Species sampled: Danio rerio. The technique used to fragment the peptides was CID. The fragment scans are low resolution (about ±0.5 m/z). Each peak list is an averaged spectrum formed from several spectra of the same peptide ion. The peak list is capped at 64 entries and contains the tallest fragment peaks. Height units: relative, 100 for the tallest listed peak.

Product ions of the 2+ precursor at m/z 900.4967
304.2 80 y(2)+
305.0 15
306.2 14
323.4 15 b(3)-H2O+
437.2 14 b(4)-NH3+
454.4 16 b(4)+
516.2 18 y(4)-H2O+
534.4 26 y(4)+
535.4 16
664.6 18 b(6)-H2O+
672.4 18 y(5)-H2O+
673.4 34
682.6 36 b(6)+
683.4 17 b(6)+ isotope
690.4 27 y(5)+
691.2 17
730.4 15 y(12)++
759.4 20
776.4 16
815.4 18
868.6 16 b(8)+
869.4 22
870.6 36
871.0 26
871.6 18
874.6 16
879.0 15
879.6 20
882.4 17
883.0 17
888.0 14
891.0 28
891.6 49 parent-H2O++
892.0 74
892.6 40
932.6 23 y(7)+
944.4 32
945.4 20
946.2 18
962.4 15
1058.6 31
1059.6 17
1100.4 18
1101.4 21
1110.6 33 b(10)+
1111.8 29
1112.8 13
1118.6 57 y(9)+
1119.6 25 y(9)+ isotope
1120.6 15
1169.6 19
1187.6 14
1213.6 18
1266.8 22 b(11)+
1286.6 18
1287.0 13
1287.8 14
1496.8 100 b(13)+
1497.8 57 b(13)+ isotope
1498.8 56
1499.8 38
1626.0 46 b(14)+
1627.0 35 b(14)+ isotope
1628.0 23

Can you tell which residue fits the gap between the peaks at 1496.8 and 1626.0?
Observed difference: 129.2. Matching residue: glutamate (E). Residue mass: 129.0.

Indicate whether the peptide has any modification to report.
Negative.

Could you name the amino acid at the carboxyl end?
That is arginine (R).

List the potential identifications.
{"KLVIVEGELERTEER": 0.99}

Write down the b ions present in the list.
b4, b6, b8, b10, b11, b13 and b14.

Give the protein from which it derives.
Tropomyosin alpha-1 chain (tpma, P13104), residues 168 to 182.

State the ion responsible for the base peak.
m/z 1496.8 is b(13)+: the first 13 residues (KLVIVEGELERTE), charge 1+.